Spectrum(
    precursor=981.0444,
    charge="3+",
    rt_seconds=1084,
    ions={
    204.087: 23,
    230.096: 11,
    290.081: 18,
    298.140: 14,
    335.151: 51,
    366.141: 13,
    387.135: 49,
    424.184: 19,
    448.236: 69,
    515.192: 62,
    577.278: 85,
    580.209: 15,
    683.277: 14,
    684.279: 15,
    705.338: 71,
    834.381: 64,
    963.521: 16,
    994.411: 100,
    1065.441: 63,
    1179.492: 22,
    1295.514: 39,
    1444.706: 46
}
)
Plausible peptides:
1. AGPC(cam)EPAEC(cam)GSGGSGSGEDNAC(cam)EQELC(cam)R | 0.90
Mods: carbamidomethylation on C4, carbamidomethylation on C9, carbamidomethylation on C22 and carbamidomethylation on C27; Formula: C110H173N37O50S4; Theoretical neutral mass: 2940.1015 Da; Matched intensity: 78%; Bond coverage: 10 of 27; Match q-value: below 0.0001; Organism: Mus musculus; Order taken from the database: A1-E5, P6-A7, E8-D19, C27-R28
Fragment matches: 290.08 internal-C(cam)E | 298.14 internal-EPA | 335.15 y2 | 387.14 internal-PC(cam)E | 448.24 y3 | 515.19 b5 | 577.28 y4 | 683.28 b7 | 705.34 y5 | 834.38 y6 | 994.41 y7 | 1065.44 y8 | 1179.49 y9

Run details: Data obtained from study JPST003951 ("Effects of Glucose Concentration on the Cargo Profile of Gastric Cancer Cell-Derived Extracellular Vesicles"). The material is from Mus musculus. The sample: strain: GAN-KP gastric cancer cells; material: extracellular vesicles from conditioned medium. Cleavage enzyme: trypsin. Tandem mass spectra were obtained on Q Exactive.